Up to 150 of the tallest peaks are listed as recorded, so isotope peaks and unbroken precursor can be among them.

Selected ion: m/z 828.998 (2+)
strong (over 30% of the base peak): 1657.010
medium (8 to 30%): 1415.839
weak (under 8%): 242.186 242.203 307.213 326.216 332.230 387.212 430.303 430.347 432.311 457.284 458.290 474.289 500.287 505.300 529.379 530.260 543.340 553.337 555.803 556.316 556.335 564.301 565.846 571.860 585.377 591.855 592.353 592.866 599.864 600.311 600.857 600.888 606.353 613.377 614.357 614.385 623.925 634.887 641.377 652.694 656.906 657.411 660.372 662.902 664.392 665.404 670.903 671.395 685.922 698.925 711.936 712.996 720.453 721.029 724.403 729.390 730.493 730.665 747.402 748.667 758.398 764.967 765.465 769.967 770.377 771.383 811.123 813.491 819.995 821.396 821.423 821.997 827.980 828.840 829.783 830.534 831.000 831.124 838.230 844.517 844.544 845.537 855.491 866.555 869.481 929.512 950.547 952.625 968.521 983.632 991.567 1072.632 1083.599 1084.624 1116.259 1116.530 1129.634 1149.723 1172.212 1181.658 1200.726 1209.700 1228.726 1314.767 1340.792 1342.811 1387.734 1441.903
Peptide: KLTGGKLDDVTVIVAK (90%)
Backbone bonds with an ion: 9 of 15
Explained peaks: 242.186 [b2], 430.303 [y4], 457.284 [b5], 529.379 [y5], 555.803 [b11-H2O++], 556.316 [b11-NH3++], 585.377 [b6], 591.855 [y11-H2O++], 592.353 [y11-H2O++ iso1], 600.857 [y11++], 614.357 [b12++], 670.903 [b13++], 764.967 [y15++], 765.465 [y15++ iso1], 813.491 [b8], 819.995 [precursor-H2O++], 844.517 [y8], 1072.632 [y10], 1200.726 [y11], 1209.700 [b12-H2O], 1314.767 [y13], 1340.792 [b13], 1415.839 [y14]

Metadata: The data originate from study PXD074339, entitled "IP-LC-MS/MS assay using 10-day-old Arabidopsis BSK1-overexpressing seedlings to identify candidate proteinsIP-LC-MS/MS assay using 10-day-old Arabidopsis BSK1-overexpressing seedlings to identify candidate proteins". Material from Arabidopsis thaliana was analysed. Conditions of this sample: material: seedlings; time: 10 days; extract: anti-GFP immunoprecipitation. The protease here was trypsin. Measured on timsTOF Pro (CID).